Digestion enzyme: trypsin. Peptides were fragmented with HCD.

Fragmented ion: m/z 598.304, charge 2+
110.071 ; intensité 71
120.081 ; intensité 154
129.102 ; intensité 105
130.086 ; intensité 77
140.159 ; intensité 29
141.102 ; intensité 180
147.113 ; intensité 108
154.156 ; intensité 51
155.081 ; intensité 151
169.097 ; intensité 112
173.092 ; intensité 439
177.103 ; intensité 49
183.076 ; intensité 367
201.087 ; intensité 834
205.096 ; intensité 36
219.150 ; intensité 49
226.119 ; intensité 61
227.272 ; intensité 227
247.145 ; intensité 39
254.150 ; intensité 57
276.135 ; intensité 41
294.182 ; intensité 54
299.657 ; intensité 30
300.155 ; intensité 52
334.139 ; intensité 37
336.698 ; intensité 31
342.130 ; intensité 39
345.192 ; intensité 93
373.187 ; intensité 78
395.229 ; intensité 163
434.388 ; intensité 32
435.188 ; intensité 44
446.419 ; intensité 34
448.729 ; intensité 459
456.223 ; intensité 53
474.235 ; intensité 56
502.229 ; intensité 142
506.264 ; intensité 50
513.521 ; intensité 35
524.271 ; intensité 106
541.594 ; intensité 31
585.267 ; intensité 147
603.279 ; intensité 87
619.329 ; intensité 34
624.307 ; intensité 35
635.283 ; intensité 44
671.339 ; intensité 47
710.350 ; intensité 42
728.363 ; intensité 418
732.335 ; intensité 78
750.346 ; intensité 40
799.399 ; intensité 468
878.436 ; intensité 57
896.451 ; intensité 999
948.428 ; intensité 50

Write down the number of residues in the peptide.
A total of 11 residues.

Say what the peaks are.
147.113 -> y(1) +K, 294.182 -> y(2) +F, 395.229 -> y(3) +T, 524.271 -> y(4) +E, 671.339 -> y(5) +F, 728.363 -> y(6) +G, 799.399 -> y(7) +A, 896.451 -> y(8) +P, 448.729 -> y(8) 2+, 201.087 -> b(2) +EA, 300.155 -> b(3) +V, 129.102 -> y(1)-H2O, 130.086 -> y(1)-NH3, 506.264 -> y(4)-H2O, 710.350 -> y(6)-H2O, 878.436 -> y(8)-H2O, 183.076 -> b(2)-H2O, 173.092 -> a(2), 141.102 -> internal PA-CO, 169.097 -> internal PA, 177.103 -> internal GF-CO, 205.096 -> internal GF, 226.119 -> internal PAG, 276.135 -> internal AGF, 334.139 -> internal GFE, 373.187 -> internal PAGF, 435.188 -> internal GFET, 502.229 -> internal PAGFE, 603.279 -> internal PAGFET, 120.081 -> imm F

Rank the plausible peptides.
- EAVPAGFETFK - 0.99

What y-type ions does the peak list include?
y1, y2, y3, y4, y5, y6, y7 and y8.

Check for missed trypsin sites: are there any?
Missed sites: 0.

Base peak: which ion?
The identity of the m/z 896.451 peak is y(8): the last 8 residues (PAGFETFK), charge 1+.

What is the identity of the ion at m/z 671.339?
Peak m/z 671.339 -> y(5): the last 5 residues (FETFK), charge 1+.